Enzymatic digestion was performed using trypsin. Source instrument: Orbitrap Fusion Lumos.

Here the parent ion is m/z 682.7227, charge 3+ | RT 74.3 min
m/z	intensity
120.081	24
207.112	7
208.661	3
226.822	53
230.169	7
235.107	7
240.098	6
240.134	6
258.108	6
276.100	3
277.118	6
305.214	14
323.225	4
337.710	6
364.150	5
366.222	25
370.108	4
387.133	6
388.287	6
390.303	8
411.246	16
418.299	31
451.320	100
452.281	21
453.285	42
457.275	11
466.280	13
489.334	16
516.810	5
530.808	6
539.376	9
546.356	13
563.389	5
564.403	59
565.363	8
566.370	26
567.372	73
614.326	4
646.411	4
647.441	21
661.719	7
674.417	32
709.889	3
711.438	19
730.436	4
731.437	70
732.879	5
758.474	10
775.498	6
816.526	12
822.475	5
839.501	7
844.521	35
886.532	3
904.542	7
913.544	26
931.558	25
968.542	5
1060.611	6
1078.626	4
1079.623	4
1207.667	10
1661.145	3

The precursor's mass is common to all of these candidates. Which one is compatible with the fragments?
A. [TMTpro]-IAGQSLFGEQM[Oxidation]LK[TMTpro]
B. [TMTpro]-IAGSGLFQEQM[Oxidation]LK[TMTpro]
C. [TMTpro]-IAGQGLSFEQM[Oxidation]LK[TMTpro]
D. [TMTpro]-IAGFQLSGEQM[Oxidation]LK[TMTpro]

Result: C, [TMTpro]-IAGQGLSFEQM[Oxidation]LK[TMTpro]. How many b and y ions does each candidate match? 11 for A, 10 for B, 14 for C and 10 for D.

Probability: 0.99
Fragment assignments:
120.081: immonium F
207.112: int(SF-CO)
235.107: int(SF)
240.098: int(EQ-H2O)
258.108: int(EQ)
276.100: int(QM[Oxidation])
277.118: int(FE)
305.214: intact tag
364.150: int(SFE)
390.303: a1
418.299: b1
451.320: y1
489.334: b2
546.356: b3
564.403: y2
647.441: y3-CH4SO
674.417: b4
711.438: y3
731.437: b5
775.498: y4-CH4SO
816.526: a6
822.475: y4-NH3
839.501: y4
844.521: b6
904.542: y5-CH4SO
913.544: b7-H2O
931.558: b7
968.542: y5
1060.611: b8-H2O
1078.626: b8
1079.623: b8 13C
1207.667: b9